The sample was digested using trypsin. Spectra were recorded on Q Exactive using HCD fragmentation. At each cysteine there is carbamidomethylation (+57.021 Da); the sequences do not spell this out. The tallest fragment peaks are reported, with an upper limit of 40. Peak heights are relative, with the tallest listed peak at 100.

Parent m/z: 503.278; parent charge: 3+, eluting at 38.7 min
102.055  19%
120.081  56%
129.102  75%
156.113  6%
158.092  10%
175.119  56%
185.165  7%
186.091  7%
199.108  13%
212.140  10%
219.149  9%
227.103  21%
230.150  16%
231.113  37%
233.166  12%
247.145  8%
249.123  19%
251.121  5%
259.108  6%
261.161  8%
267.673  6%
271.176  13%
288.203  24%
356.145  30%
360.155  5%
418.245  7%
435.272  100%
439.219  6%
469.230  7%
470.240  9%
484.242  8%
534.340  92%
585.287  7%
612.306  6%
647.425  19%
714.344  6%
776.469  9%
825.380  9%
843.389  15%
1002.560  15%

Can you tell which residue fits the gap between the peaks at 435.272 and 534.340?
The observed gap, 99.068, agrees with the residue mass of valine (V), 99.068.

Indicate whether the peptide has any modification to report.
None.

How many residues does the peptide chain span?
A total of 12 residues.

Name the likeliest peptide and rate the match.
  EFTKPEEIVFLR: 99%

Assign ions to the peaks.
y1 at 175.119, y2 at 288.203, y3 at 435.272, y4 at 534.340, y4++ at 267.673, y5 at 647.425, y6 at 776.469, y8 at 1002.560, y1-NH3 at 158.092, y2-NH3 at 271.176, y3-NH3 at 418.245, b2-H2O at 259.108, b3-H2O at 360.155, b6-H2O at 714.344, b7-H2O at 843.389, a1 at 102.055, a2 at 249.123, internal-PE-CO at 199.108, internal-TK-H2O at 212.140, internal-VF-CO at 219.149, internal-PE at 227.103, internal-TK at 230.150, internal-FL-CO at 233.166, internal-VF at 247.145, internal-FL at 261.161, internal-PEE at 356.145, internal-PEEI at 469.230, internal-KPEE at 484.242, imm(F) at 120.081

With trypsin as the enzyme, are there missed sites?
No.

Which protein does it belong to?
Fibulin-1 (FBLN1, B5X3N0), residues 596 to 607.